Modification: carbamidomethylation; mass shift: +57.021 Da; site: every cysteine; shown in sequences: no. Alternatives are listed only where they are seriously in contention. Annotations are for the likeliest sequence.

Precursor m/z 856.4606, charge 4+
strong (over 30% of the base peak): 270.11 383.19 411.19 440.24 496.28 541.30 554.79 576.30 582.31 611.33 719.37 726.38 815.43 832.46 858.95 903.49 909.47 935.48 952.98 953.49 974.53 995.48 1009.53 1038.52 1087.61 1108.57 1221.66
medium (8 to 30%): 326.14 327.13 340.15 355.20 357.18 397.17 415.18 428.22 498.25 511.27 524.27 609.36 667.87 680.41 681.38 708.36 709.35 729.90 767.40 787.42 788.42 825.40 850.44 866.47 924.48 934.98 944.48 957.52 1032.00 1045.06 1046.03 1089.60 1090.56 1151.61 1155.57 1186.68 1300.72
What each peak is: y19++ isotope at 953.49; y9 at 974.53; b7 at 726.38; y10 at 1087.61; y6 at 719.37; y19++ at 952.98; b11 at 1108.57; b10 at 995.48; int(PGD) at 270.11; y18++ at 909.47; y17++ at 858.95; y20++ at 1009.53; y16++ at 815.43; y8 at 903.49; b5 at 541.30; int(PGDIL) at 496.28; y3 at 440.24; y5 at 582.31; b4-NH3 at 411.19; y7 at 832.46; int(PGDI) at 383.19; b12 at 1221.66; y11 at 1186.68; y21++ at 1045.06; y4 at 511.27; y19-NH3++ at 944.48; b11-H2O at 1090.56; b3-NH3 at 340.15; y12 at 1300.72; b7-H2O at 708.36; b7-NH3 at 709.35; b3 at 357.18; b5-NH3 at 524.27; int(PGDILL) at 609.36; y14++ at 729.90; y9-NH3 at 957.52; b4 at 428.22; y17-NH3++ at 850.44
Hits:
#1 QVEALGQPGDILLALSTSGNSANVIAAIHAAHQR - 99%
PTMs: none | Molecular formula: C147H244N46O48 | Calculated mass: 3421.8066 Da | Precursor error: +1.9 ppm | Explained intensity: 73% | Cleavages seen: 24 of 33 | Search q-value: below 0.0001 | Protein: Phosphoheptose isomerase (yraO, Q1LHS5) | Residues: 103-136 | Precursor neutral mass: 3421.813 Da | Residues whose order the peaks leave open: Q1-E3, G6-Q7, P8-D10, G19-N20, S21-A22, H32-R34

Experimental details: The sample derives from Cupriavidus metallidurans CH34. Sample conditions: medium: Tris-buffered mineral salt medium with sodium gluconate. Digestion protease: trypsin. Instrument and fragmentation method: Orbitrap Exploris 480, HCD.